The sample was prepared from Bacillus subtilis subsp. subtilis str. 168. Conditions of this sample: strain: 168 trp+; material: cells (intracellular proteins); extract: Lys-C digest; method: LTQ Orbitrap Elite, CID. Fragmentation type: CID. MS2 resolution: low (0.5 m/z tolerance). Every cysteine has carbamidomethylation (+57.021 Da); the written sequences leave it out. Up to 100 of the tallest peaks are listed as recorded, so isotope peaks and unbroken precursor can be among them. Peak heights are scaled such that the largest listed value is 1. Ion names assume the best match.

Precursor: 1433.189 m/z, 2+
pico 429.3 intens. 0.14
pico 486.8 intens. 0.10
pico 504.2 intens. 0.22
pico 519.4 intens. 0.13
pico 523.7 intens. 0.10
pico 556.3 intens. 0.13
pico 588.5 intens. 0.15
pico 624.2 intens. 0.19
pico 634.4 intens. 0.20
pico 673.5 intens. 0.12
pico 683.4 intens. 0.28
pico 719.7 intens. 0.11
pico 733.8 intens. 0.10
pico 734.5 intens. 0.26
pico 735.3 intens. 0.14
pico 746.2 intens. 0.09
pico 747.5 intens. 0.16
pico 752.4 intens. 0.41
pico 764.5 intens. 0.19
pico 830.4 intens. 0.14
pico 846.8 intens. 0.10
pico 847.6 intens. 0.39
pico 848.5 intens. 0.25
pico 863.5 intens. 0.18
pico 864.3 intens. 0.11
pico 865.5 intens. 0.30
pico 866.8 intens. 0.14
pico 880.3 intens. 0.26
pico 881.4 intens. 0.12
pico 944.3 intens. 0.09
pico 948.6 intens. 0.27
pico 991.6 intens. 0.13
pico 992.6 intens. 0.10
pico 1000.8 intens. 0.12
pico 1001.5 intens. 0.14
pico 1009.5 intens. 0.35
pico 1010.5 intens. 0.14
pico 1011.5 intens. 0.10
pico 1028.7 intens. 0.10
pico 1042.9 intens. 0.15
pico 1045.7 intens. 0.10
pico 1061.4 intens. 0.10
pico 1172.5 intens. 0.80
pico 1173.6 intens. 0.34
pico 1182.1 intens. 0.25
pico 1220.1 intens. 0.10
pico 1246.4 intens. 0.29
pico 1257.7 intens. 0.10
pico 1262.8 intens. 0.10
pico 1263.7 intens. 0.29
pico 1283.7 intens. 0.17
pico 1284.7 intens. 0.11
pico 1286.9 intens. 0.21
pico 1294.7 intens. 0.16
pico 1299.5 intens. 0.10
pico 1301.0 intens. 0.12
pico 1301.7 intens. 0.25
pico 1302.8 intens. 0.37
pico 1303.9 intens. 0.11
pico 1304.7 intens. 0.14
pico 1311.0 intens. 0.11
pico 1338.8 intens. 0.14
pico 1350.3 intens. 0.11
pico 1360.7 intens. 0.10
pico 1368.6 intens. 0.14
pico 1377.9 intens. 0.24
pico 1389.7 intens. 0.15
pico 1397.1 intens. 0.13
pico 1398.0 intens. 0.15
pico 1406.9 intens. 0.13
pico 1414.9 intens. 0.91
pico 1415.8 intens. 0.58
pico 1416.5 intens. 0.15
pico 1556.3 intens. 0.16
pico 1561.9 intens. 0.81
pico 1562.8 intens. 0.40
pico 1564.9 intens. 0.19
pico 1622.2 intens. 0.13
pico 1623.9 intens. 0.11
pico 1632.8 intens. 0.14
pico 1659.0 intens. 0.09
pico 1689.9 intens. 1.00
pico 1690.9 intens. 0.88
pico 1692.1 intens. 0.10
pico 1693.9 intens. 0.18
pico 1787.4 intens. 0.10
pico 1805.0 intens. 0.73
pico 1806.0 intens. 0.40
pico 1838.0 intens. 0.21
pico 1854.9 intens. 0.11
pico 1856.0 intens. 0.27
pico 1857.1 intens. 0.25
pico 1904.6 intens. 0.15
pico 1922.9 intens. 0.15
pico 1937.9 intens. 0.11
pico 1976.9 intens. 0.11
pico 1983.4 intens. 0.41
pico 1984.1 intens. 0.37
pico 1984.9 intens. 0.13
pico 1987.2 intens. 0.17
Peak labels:
- b4, 504.2
- y4-H2O, 519.4
- y5, 624.2
- b5-NH3, 634.4
- b6-NH3, 747.5
- y6, 752.4
- b6, 764.5
- b7-H2O, 847.6
- y7-NH3, 863.5
- y7-NH3 iso1, 864.3
- b7, 865.5
- y7, 880.3
- y7 iso1, 881.4
- y8-H2O, 991.6
- y8-H2O iso1, 992.6
- y8, 1009.5
- y8 iso1, 1010.5
- y9, 1172.5
- y9 iso1, 1173.6
- y21(2+), 1246.4
- y10-H2O, 1283.7
- y10-H2O iso1, 1284.7
- y10, 1301.7
- y22(2+), 1302.8
- b12, 1304.7
- y11, 1414.9
- y11 iso1, 1415.8
- y12, 1561.9
- y12 iso1, 1562.8
- b14, 1564.9
- y13, 1632.8
- y14, 1689.9
- y14 iso1, 1690.9
- b15, 1693.9
- y15, 1805.0
- y15 iso1, 1806.0
Interpretation: FNIEFITPVDGAFLEYEQQSENFK (prob. 0.99)
Formula: C133H189N29O42
Calculated monoisotopic mass: 2864.3545 Da
Explained intensity: 56%
Cleavages seen: 16 of 23
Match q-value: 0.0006
Neutral mass: 2864.363 Da
Residues whose order the peaks leave open: F1-N2, F5-I6, P8-V9, S20-K24